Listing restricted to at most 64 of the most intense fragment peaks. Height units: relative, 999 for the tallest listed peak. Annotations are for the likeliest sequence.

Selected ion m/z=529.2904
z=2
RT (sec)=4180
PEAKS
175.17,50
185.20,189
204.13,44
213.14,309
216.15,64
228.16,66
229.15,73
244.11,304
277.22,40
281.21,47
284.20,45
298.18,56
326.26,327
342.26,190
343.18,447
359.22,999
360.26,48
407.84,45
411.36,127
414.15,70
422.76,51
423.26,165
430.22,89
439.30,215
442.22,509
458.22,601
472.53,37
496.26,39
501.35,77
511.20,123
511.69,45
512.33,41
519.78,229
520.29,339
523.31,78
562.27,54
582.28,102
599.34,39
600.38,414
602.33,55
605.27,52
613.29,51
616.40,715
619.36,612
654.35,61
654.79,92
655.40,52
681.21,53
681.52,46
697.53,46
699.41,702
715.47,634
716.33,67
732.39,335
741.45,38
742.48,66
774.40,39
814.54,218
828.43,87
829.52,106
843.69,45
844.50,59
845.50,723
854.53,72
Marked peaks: 359.22 -> y3, 616.40 -> y6, 699.41 -> b7, 715.47 -> y7, 458.22 -> y4, 442.22 -> b4, 343.18 -> b3, 600.38 -> b6, 520.29 -> prec-18^2, 244.11 -> b2, 814.54 -> y8, 342.26 -> y3-17, 511.20 -> b5-18, 582.28 -> b6-18, 716.33 -> y7 M+1, 216.15 -> a2, 175.17 -> y1, 360.26 -> y3 M+1, 407.84 -> y8^2, 599.34 -> y6-17
Best hit: GWVVSAVPSR (prob. 99%)
Precursor error: -5.1 ppm
Observed mass: 1056.566 Da

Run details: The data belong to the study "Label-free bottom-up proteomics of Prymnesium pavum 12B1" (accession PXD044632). Sampled organism(s): Prymnesium parvum. Sample conditions: strain: 12B1; material: lyophilized cell pellet; extract: tryptic peptides (urea/SDS lysate). Digestion of the proteins employed trypsin. Tandem mass spectra were obtained on Orbitrap Fusion by means of CID fragmentation. Fragments were measured at unit resolution, so match them within 0.5 m/z.